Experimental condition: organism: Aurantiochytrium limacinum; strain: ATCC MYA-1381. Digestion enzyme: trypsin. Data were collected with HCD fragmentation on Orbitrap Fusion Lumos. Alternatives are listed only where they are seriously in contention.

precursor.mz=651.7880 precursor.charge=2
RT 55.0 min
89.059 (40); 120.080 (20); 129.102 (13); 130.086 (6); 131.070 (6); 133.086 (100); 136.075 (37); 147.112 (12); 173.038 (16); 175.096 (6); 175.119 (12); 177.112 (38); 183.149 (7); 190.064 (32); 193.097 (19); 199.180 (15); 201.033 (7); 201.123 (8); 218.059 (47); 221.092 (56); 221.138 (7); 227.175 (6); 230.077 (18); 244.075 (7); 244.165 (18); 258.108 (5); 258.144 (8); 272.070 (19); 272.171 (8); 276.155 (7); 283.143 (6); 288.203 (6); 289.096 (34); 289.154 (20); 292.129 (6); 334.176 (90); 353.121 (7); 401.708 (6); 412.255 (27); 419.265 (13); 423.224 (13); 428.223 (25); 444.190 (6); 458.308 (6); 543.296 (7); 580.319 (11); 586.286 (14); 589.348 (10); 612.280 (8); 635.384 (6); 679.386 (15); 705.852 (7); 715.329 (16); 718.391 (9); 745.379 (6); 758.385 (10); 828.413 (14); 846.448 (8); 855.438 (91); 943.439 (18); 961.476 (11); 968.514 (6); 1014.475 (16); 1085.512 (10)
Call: not identified